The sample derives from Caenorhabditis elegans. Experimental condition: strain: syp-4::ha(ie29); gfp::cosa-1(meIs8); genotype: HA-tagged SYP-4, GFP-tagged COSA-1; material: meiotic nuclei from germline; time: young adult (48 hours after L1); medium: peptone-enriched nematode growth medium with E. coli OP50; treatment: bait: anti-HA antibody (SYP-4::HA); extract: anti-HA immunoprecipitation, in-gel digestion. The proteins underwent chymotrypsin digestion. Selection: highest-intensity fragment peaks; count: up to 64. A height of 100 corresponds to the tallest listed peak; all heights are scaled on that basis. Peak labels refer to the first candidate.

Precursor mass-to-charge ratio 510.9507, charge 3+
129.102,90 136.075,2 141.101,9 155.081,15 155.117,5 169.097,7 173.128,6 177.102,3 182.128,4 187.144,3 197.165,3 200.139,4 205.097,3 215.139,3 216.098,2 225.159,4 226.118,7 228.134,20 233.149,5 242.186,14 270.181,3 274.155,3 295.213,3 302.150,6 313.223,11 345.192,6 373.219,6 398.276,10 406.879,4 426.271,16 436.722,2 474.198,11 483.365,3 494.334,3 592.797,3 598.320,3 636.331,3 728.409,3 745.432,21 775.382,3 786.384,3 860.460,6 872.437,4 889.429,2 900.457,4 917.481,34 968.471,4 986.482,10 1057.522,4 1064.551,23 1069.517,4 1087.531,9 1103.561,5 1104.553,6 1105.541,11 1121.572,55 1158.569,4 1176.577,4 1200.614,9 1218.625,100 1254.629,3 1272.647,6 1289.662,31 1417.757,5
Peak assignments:
233.149	y2
745.432	y6
373.219	y6^2
860.460	y7
917.481	y8
1064.551	y9
1121.572	y10
1218.625	y11
406.879	y11^3
1289.662	y12
1417.757	y13
242.186	b2
313.223	b3
900.457	b9
215.139	y2-H2O
728.409	y6-NH3
1103.561	y10-H2O
1104.553	y10-NH3
1200.614	y11-H2O
636.331	y12-H2O^2
225.159	b2-NH3
295.213	b3-H2O
141.101	int(AP-CO)
155.081	int(PG)
169.097	int(AP)
177.102	int(GF-CO)
200.139	int(KA)
205.097	int(GF)
216.098	int(NT)
226.118	int(APG)
302.150	int(PGF)
474.198	int(PGFGD)
Candidates, best first:
* IKAPGFGDNRKNTL - 99%
Modified residues: none; Elemental formula: C67H111N21O20; Monoisotopic mass: 1529.8314 Da; Matched intensity: 62%; Cleavages seen: 10 of 13; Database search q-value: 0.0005; Observed mass: 1529.830 Da; Termini: one end was not made by the enzyme